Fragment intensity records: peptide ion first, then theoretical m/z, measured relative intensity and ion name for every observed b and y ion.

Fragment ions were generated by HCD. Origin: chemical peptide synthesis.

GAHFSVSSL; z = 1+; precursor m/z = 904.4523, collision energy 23
mz=266.125 int=0.257 "b3"
mz=413.193 int=0.514 "b4"
mz=500.225 int=0.360 "b5"
mz=599.294 int=1.000 "b6"
mz=639.335 int=0.134 "y6"
mz=686.326 int=0.695 "b7"
mz=773.358 int=0.391 "b8"
mz=776.394 int=0.400 "y7"

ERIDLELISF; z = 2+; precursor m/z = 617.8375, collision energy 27
mz=166.086 int=0.268 "y1"
mz=253.118 int=0.827 "y2"
mz=366.202 int=0.048 "y3"
mz=378.698 int=0.042 "b6^2"
mz=435.240 int=0.119 "b7^2"
mz=479.286 int=0.008 "y4"
mz=491.782 int=0.044 "b8^2"
mz=514.262 int=0.025 "b4"
mz=535.298 int=0.144 "b9^2"
mz=627.346 int=0.035 "b5"
mz=756.389 int=0.358 "b6"
mz=869.473 int=1.000 "b7"
mz=982.557 int=0.996 "b8"
mz=1069.589 int=0.152 "b9"

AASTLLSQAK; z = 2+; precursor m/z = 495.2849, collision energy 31
mz=143.081 int=0.509 "b2"
mz=147.113 int=0.416 "y1"
mz=218.150 int=0.152 "y2"
mz=230.114 int=0.152 "b3"
mz=330.208 int=0.047 "y6^2"
mz=346.208 int=0.052 "y3"
mz=433.241 int=0.584 "y4"
mz=444.245 int=0.043 "b5"
mz=546.325 int=1.000 "y5"
mz=659.409 int=0.685 "y6"
mz=760.456 int=0.343 "y7"
mz=847.488 int=0.751 "y8"
mz=918.525 int=0.072 "y9"

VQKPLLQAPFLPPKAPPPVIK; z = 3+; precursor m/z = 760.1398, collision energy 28
mz=147.113 int=0.089 "y1"
mz=228.134 int=0.367 "b2"
mz=260.197 int=0.074 "y2"
mz=356.229 int=0.074 "b3"
mz=522.334 int=0.384 "y10^2"
mz=650.424 int=0.151 "y6"
mz=679.450 int=0.033 "b6"
mz=700.937 int=0.055 "y13^2"
mz=721.461 int=0.072 "y7"
mz=736.455 int=0.055 "y14^2"
mz=800.485 int=0.068 "y15^2"
mz=857.027 int=0.093 "y16^2"
mz=878.546 int=0.039 "b8"
mz=913.569 int=0.041 "y17^2"
mz=946.608 int=0.092 "y9"
mz=962.095 int=1.000 "y18^2"
mz=1026.143 int=0.210 "y19^2"
mz=1043.661 int=0.297 "y10"
mz=1235.751 int=0.052 "b11"
mz=1400.866 int=0.126 "y13"
mz=1471.904 int=0.039 "y14"

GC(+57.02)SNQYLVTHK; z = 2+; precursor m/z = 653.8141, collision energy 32
mz=147.113 int=0.224 "y1"
mz=218.059 int=0.737 "b2"
mz=284.172 int=0.551 "y2"
mz=305.091 int=0.114 "b3"
mz=385.219 int=1.000 "y3"
mz=419.134 int=0.126 "b4"
mz=444.751 int=0.024 "y7^2"
mz=484.288 int=0.597 "y4"
mz=501.772 int=0.059 "y8^2"
mz=545.288 int=0.146 "y9^2"
mz=547.193 int=0.116 "b5"
mz=597.372 int=0.557 "y5"
mz=625.303 int=0.080 "y10^2"
mz=710.256 int=0.039 "b6"
mz=760.435 int=0.730 "y6"
mz=823.340 int=0.041 "b7"
mz=888.494 int=0.229 "y7"
mz=922.409 int=0.029 "b8"
mz=1002.537 int=0.273 "y8"
mz=1089.569 int=0.649 "y9"
mz=1160.515 int=0.023 "b10"

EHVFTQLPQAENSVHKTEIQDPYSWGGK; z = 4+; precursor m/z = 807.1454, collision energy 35
mz=147.113 int=0.339 "y1"
mz=204.134 int=0.328 "y2"
mz=261.156 int=0.497 "y3"
mz=267.109 int=1.000 "b2"
mz=349.169 int=0.098 "y6^2"
mz=366.177 int=0.889 "b3"
mz=447.235 int=0.426 "y4"
mz=513.246 int=0.249 "b4"
mz=534.267 int=0.550 "y5"
mz=614.293 int=0.254 "b5"
mz=697.330 int=0.135 "y6"
mz=742.352 int=0.440 "b6"
mz=794.383 int=0.982 "y7"
mz=823.402 int=0.090 "y14^2"
mz=855.436 int=0.307 "b7"
mz=909.410 int=0.166 "y8"
mz=1037.469 int=0.069 "y9"
mz=1038.511 int=0.085 "b18^2"
mz=1073.514 int=0.044 "y19^2"
mz=1150.553 int=0.057 "y10"
mz=1306.641 int=0.048 "y23^2"
mz=1380.643 int=0.099 "y12"